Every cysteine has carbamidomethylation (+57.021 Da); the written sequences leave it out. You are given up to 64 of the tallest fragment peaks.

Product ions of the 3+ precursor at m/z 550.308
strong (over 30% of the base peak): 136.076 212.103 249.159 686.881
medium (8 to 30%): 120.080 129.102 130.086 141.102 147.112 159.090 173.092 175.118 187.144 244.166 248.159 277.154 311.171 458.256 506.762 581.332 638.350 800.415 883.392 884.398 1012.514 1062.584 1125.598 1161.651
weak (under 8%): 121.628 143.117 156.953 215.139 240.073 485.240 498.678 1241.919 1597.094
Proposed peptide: YIPNVTARPFEITK (99%)
Modified residues: none | Formula: C77H121N19O21 | Intensity explained: 72% | Protein: Fatty acid synthase subunit beta (ASPBRDRAFT_194025, A0A1L9UV02) | Precursor neutral mass: 1647.902 Da | Order not fixed by the main ion series: Y1-I2, T6-R8, P9-I12
Annotation: 147.112 y(1), 248.159 y(2), 1062.584 y(9), 1161.651 y(10), 581.332 y(10)²⁺, 638.350 y(11)²⁺, 686.881 y(12)²⁺, 277.154 b(2), 458.256 b(8)²⁺, 129.102 y(1)-H2O, 130.086 y(1)-NH3, 249.159 a(2), 173.092 TA internal, 187.144 IT-CO internal, 212.103 PN internal, 215.139 IT internal, 311.171 PNV internal, 120.080 imm(F), 136.076 imm(Y)

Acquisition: Taxon: Aspergillus brasiliensis CBS 101740. Conditions of this sample: strain: CBS 101740; material: conidia; treatment: pulsed light; dose: 1.24 J/cm2. The peptides come from proteins digested with trypsin. Instrument of acquisition: Q Exactive HF.